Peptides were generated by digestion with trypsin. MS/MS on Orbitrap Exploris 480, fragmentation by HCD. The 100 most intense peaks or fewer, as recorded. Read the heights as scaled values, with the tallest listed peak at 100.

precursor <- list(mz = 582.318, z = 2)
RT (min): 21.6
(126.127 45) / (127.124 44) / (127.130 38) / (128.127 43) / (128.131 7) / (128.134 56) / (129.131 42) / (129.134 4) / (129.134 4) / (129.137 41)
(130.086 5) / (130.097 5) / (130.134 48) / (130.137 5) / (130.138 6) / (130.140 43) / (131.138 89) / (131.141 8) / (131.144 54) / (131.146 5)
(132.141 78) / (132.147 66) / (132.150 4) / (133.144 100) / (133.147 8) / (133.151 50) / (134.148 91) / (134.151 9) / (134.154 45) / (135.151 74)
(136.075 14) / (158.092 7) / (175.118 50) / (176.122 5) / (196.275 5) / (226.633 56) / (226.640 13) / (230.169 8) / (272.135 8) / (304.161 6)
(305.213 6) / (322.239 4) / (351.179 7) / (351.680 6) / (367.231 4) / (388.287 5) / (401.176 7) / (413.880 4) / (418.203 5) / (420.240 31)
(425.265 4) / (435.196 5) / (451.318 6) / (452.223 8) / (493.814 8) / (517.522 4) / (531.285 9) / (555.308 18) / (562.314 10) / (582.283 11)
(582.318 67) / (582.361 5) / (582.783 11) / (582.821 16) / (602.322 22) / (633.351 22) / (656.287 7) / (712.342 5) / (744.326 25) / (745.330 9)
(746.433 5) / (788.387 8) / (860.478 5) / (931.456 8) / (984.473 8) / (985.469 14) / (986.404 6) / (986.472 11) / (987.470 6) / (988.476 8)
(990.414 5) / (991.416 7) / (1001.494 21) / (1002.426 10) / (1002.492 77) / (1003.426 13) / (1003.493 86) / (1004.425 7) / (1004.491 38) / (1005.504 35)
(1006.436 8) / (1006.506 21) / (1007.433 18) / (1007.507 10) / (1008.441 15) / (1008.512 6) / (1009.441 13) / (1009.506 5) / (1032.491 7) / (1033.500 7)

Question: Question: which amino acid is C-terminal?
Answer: Arginine, symbol R.

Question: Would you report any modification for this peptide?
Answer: Yes, specifically a TMTpro tag on the N-terminus.

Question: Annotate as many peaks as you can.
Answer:
* 175.118 = y1
* 304.161 = y2
* 418.203 = y3
* 531.285 = y4
* 602.322 = y5
* 788.387 = y7
* 562.314 = b3
* 633.351 = b4
* 746.433 = b5
* 860.478 = b6
* 158.092 = y1-NH3
* 401.176 = y3-NH3
* 582.318 = precursor^2
* 305.213 = intact tag
* 126.127 = tag reporter
* 127.124 = tag reporter
* 127.130 = tag reporter
* 128.127 = tag reporter
* 128.131 = tag reporter
* 128.134 = tag reporter
* 129.131 = tag reporter
* 129.134 = tag reporter
* 129.134 = tag reporter
* 129.137 = tag reporter
* 130.134 = tag reporter
* 130.137 = tag reporter
* 130.138 = tag reporter
* 130.140 = tag reporter
* 131.138 = tag reporter
* 131.141 = tag reporter
* 131.144 = tag reporter
* 131.146 = tag reporter
* 132.141 = tag reporter
* 132.147 = tag reporter
* 132.150 = tag reporter
* 133.144 = tag reporter
* 133.147 = tag reporter
* 133.151 = tag reporter
* 134.148 = tag reporter
* 134.151 = tag reporter
* 134.154 = tag reporter
* 135.151 = tag reporter
* 176.122 = y1 M+1
* 582.821 = precursor^2 M+1

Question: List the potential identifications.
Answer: [TMTpro]-AGEALNER
ID confidence: almost certain, 99%

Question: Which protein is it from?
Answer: Nebulin (Neb, A0A571BF58), residues 1458 to 1465; the same sequence is also encoded elsewhere (other genes: 1).

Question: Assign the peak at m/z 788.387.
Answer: mz=788.387; ion=y7; description=the last 7 residues (GEALNER), charge 1+

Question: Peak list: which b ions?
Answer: b3, b4, b5 and b6.